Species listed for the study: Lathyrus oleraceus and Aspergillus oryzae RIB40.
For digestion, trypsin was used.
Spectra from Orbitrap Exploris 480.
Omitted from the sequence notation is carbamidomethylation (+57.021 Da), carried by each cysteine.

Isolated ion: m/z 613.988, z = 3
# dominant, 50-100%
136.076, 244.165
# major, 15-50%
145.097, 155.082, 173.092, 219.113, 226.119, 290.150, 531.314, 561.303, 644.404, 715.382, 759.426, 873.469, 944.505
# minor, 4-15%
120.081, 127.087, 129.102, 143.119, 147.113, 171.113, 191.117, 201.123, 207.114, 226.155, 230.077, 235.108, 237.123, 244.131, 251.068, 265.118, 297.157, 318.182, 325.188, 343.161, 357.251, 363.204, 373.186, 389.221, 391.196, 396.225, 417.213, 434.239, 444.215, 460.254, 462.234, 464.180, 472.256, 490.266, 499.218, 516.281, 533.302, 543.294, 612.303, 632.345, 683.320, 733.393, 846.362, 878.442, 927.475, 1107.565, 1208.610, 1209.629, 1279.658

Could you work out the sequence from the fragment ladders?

The precursor appears at m/z 613.988 with charge 3+; its neutral mass is 1838.942 Da.

With water plus a proton (19.018) as the starting point, the y ladder from the C-terminus reads:
y1 147.113: +128.095 = K
y2 244.165: +97.052 = P
y3 357.251: +113.086 = L/I
y5 531.314: +174.063 = possibly S + S
y6 644.404: +113.090 = L/I
y7 759.426: +115.022 = D
y8 873.469: +114.043 = N
y9 944.505: +71.036 = A
y10 1107.565: +163.060 = Y
y11 1208.610: +101.045 = T
y12 1279.658: +71.048 = A
Difference between MH+ and the last y ion: 560.29 = a gap (residues unknown)

The b ions, taken from the N-terminus, build up from a proton (1.007):
b2 173.092: +172.085 = perhaps A + T (order unknown)
b3 244.131: +71.039 = A
b4 391.196: +147.065 = F
b5 462.234: +71.038 = A
b6 561.303: +99.069 = V
b7 632.345: +71.042 = A
b8 733.393: +101.048 = T

What the steps support is [gap 172.085]AFAVATYANDL[gap 174.063]LPK; they leave the rest open. Leu and Ile weigh the same, so both are written L.

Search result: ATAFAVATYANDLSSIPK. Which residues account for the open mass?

- AT: calculated 172.085, observed 172.085
- SS: calculated 174.064, observed 174.063
Whole peptide: calculated 1838.941 Da, measured 1838.942.

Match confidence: very high, 99%
Interpreted peaks: 136.076 immonium Y, 244.165 y2, 873.469 y8, 944.505 y9, 531.314 y5, 145.097 a2, 173.092 b2, 226.119 b3-H2O, 155.082 b2-H2O, 219.113 internal AF, 290.150 internal AFA, 644.404 y6, 759.426 y7, 715.382 b8-H2O, 561.303 b6, 543.294 b6-H2O, 120.081 immonium F, 1107.565 y10, 462.234 b5, 147.113 y1, 237.123 internal TY-CO, 927.475 y9-NH3, 1208.610 y11, 1279.658 y12, 171.113 internal AV, 389.221 internal AFAV, 391.196 b4, 129.102 y1-H2O, 226.155 y2-H2O, 191.117 internal AF-CO, 632.345 b7, 373.186 b4-H2O, 143.119 internal AV-CO, 230.077 internal ND, 207.114 internal YA-CO, 878.442 b9-H2O, 363.204 a4, 733.393 b8, 343.161 internal NDL, 244.131 b3, 318.182 internal FAV, 201.123 internal LS, 357.251 y3, 434.239 a5, 235.108 internal YA, 464.180 internal YAND, 265.118 internal TY